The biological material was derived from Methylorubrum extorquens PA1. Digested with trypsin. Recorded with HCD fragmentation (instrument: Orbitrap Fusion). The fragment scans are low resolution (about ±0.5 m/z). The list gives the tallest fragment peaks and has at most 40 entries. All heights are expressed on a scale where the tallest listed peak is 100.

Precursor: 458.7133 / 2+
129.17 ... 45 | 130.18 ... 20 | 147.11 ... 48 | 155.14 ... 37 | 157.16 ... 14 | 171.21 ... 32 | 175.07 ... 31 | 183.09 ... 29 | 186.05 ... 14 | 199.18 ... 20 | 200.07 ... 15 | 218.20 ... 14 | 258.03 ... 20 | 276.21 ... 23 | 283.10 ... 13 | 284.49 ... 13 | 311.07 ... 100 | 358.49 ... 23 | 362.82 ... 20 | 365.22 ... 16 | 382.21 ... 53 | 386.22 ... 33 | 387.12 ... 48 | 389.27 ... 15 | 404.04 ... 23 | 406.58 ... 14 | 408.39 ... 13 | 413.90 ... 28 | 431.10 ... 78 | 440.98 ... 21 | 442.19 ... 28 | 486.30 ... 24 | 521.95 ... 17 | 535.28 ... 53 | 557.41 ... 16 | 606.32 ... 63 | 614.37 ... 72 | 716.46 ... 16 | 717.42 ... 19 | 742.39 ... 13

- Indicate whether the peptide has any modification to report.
  Reportable modification: yes; cyclisation to pyroglutamate on the N-terminus.

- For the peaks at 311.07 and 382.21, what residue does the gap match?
  Taking the difference yields 71.14, in agreement with alanine (A), residue mass 71.04.

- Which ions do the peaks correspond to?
  147.11: y1, 276.21: y2, 535.28: y4, 606.32: y5, 183.09: b2, 311.07: b3, 382.21: b4, 129.17: y1-H2O, 365.22: b4-NH3, 155.14: a2, 283.10: a3, 742.39: a7

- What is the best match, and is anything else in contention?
  [-17.0265]-QAQAMQEK - 99%

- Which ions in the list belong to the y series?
  y1, y2, y4 and y5.